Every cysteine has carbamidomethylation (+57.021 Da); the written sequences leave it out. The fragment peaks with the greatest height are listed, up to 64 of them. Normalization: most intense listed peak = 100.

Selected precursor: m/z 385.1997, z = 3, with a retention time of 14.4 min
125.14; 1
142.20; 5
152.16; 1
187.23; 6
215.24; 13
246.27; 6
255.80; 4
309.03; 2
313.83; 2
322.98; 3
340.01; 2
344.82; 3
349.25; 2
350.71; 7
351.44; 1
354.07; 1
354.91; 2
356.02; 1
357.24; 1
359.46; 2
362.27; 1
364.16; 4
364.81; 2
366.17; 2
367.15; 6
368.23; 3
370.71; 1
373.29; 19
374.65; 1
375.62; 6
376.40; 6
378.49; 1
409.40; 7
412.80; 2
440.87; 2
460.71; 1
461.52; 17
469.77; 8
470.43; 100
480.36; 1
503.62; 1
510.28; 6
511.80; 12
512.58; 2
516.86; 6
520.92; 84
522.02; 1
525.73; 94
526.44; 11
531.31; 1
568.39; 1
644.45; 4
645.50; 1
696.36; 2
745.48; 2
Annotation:
- y8++, 470.43
- y9++, 520.92
- b7++, 373.29
- y8-H2O++, 461.52
- b2, 215.24
- y9-H2O++, 511.80
- y3, 409.40
- y2, 246.27
- y4, 510.28
- a2, 187.23
- b6, 644.45
- y4++, 255.80
- b6++, 322.98
- b7, 745.48
- y7++, 412.80
- y6, 696.36
- b6 isotope, 645.50
Suggested sequence: LTDKGQ(deam)TYAR 95%
PTMs: deamidation on Q6
Monoisotopic mass: 1152.5775 Da
Bonds covered: 7 of 9
Neutral mass: 1152.577 Da
Stretches of unproven order: G5-Q6, A9-R10

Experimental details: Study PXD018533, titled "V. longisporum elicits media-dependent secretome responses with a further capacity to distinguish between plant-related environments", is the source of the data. The biological source of the sample is Verticillium longisporum. Sample conditions: strain: Vl43; material: culture supernatant (exoproteome); medium: simulated xylem medium; time: 4 days in test medium after 4 days pre-culture. Peptides were generated by digestion with trypsin. The measurements used LTQ Orbitrap Velos as the mass spectrometer and CID for fragmentation. Fragments were measured at unit resolution, so match them within 0.5 m/z.